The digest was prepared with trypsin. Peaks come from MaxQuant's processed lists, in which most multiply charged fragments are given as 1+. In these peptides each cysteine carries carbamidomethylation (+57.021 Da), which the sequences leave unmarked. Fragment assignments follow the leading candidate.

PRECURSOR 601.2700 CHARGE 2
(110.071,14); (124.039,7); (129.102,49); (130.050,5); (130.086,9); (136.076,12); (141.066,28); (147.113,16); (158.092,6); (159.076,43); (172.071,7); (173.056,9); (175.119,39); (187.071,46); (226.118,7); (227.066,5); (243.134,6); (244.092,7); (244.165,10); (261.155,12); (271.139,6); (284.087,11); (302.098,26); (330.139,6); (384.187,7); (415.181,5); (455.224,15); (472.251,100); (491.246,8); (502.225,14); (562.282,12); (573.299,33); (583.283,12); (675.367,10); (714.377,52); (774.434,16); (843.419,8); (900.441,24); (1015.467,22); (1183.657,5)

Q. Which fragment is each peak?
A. {"158.092": "y(1)-NH3", "159.076": "a(2)", "173.056": "int(DG)", "175.119": "y(1)", "187.071": "b(2)", "243.134": "int(EL)", "284.087": "b(3)-H2O", "302.098": "b(3)", "415.181": "int(DGEL)", "455.224": "y(4)-NH3", "472.251": "y(4)", "583.283": "y(5)-H2O", "714.377": "y(6)", "843.419": "y(7)", "900.441": "y(8)", "1015.467": "y(9)"}

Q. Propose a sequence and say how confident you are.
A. GEDGELEPAER
Confidence: firm, 99%

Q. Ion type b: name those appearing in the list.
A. b2 and b3.

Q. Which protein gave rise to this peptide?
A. LOW QUALITY PROTEIN: supervillin (LOC118272387, A0A9R0ETN1, Spodoptera frugiperda), residues 2883 to 2893; it is shared, with other genes numbering 1.